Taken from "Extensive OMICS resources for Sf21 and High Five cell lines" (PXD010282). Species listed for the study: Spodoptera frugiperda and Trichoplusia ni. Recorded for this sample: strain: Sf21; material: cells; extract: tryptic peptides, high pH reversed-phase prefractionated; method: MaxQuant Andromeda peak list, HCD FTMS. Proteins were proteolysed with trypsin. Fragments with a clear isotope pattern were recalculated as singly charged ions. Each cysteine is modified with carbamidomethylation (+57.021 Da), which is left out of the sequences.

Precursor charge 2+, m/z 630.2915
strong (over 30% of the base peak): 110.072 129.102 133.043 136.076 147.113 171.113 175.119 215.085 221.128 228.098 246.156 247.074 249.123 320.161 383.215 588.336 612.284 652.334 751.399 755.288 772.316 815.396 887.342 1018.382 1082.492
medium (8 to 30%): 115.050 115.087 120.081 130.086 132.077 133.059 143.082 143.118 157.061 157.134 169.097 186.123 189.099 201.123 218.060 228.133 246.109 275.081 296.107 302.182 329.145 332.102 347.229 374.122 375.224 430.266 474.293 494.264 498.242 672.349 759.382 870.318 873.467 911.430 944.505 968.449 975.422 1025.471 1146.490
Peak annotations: 147.11 y(1) +K, 347.23 y(3) +SL, 494.26 y(4) +M(ox), 652.33 y(6) +GT, 815.40 y(7) +Y, 975.42 y(8) +C, 1146.49 y(11) +GGG, 171.11 b(2) +LG, 228.13 b(3) +G, 129.10 y(1)-H2O, 130.09 y(1)-NH3, 430.27 y(4)-CH4SO, 588.34 y(6)-CH4SO, 751.40 y(7)-CH4SO, 911.43 y(8)-CH4SO, 968.45 y(9)-CH4SO, 1025.47 y(10)-CH4SO, 1082.49 y(11)-CH4SO, 143.12 a(2), 275.08 GGC internal, 332.10 GGGC internal, 133.04 imm(C(cam)), 136.08 imm(Y)
Ranked matches:
#1 LGGGCYGTM(ox)SLK	0.99
Molecular formula: C52H86N14O18S2 | Theoretical neutral mass: 1258.5686 Da | Intensity explained: 37% | Cleavages seen: 9 of 11 | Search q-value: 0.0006 | Observed mass: 1258.568 Da